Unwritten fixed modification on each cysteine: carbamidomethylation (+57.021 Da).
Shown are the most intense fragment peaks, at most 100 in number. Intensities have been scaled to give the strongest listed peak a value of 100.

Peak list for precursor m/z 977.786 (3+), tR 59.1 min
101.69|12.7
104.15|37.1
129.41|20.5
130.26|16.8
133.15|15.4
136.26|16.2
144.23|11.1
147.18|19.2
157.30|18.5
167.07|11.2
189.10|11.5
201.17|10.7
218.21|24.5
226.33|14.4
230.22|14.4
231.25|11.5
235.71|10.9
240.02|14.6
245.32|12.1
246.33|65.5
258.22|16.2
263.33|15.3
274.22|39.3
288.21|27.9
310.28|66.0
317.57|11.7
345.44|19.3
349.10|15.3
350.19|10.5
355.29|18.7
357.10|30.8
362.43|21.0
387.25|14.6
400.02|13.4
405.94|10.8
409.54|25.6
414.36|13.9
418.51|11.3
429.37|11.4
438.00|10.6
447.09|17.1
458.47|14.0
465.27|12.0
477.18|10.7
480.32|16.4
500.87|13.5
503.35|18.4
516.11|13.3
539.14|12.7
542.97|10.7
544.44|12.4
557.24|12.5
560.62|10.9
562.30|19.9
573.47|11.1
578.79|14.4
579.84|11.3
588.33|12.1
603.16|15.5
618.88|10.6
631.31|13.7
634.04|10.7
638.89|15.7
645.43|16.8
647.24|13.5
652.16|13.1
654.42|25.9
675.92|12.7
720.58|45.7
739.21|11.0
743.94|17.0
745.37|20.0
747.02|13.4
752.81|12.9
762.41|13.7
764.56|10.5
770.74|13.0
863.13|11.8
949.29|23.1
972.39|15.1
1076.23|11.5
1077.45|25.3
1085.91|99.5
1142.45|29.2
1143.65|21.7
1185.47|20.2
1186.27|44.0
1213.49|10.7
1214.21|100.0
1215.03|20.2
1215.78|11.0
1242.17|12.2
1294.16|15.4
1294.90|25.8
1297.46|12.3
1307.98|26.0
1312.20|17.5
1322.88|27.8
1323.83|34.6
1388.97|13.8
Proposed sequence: VGMGCGSICITQ[+0.9840]EVMACGRPQGTAVYK (80%); or something else (20%)
Fragment ions: y22 2+ at 1214.21, y19 2+ at 1085.91, y2 at 310.28, imm(M) at 104.15, y20 2+ at 1142.45, b3 at 288.21, y24 2+ at 1322.88, y12 at 1307.98, y3 at 409.54, y17 2+ at 949.29, b6 at 562.30, b4 at 345.44, y1 at 147.18, b2 at 157.30, y4 at 480.32, imm(Y) at 136.26, y23 2+ at 1294.16, b7-H2O at 631.31, b8 at 762.41, y10 2+ at 539.14, b6-H2O at 544.44

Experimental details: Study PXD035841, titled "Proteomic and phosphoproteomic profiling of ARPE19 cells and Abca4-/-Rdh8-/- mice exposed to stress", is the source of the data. The study's record names Homo sapiens and Mus musculus. The digest was prepared with trypsin. Measured on Orbitrap Fusion Lumos (HCD). The fragment scans are low resolution (about ±0.5 m/z).